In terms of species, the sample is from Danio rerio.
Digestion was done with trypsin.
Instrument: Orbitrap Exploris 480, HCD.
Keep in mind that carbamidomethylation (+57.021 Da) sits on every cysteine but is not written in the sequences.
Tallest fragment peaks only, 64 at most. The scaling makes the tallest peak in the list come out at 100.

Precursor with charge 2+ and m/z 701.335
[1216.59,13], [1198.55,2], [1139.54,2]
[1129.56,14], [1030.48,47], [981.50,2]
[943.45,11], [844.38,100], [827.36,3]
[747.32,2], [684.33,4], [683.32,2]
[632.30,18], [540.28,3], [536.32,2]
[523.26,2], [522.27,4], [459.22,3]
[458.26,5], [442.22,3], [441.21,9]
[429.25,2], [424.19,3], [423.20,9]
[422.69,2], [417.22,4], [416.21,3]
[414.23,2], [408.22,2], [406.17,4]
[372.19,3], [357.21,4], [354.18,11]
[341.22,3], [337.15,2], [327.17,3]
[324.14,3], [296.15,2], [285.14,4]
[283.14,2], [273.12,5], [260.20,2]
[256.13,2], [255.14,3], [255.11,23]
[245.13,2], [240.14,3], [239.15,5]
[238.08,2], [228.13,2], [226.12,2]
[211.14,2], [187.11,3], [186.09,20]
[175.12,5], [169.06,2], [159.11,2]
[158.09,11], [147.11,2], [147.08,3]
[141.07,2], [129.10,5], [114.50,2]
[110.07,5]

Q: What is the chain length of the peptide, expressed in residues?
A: A total of 14 residues.

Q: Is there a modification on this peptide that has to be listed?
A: No, none.

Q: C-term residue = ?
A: Arginine [R].

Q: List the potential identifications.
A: {"NASVSVPDSSGPER": 0.99}

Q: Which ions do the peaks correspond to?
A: y1 = 175.12; y6 = 632.30; y7 = 747.32; y8 = 844.38; y8(2+) = 422.69; y9 = 943.45; y10 = 1030.48; y11 = 1129.56; y12 = 1216.59; b2 = 186.09; b3 = 273.12; b4 = 372.19; b5 = 459.22; y8-17 = 827.36; b2-17 = 169.06; b3-18 = 255.11; b4-18 = 354.18; b5-18 = 441.21; b6-18 = 540.28; a2 = 158.09; a3 = 245.13; internal-SV-28 = 159.11; internal-SV = 187.11

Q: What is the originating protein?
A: Heterogeneous nuclear ribonucleoprotein K, like isoform X1 (hnrpkl, A0AC58JIA3), residues 74 to 87.

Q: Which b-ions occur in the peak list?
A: b2, b3, b4 and b5.

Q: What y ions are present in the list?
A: y1, y6, y7, y8, y9, y10, y11 and y12.

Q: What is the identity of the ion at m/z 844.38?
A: Ion: y8. m/z: 844.38. Corresponds to the last 8 residues (PDSSGPER), charge 1+.